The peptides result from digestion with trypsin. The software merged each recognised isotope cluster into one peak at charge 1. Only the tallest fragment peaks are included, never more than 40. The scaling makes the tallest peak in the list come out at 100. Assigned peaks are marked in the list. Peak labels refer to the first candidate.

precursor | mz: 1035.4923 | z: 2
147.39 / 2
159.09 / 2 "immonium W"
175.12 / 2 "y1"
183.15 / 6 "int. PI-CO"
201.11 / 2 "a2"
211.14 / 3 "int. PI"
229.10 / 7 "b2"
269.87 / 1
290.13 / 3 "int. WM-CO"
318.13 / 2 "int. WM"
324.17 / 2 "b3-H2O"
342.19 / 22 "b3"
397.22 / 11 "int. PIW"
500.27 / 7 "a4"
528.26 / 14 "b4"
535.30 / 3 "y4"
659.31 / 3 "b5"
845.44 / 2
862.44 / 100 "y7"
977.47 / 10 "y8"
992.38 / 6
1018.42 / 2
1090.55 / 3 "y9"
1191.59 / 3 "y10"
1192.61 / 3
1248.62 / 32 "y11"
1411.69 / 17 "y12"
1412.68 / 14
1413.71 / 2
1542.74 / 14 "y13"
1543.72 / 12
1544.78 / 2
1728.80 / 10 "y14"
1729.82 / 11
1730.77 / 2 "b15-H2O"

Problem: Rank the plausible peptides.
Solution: MPIWMYGTLDPTEVNFR - 99%

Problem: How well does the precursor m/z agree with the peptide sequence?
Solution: A theoretical m/z of 1035.4948 puts the error at -2.4 ppm.

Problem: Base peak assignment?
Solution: That's y7 at m/z 862.44, in other words the last 7 residues (PTEVNFR), charge 1+.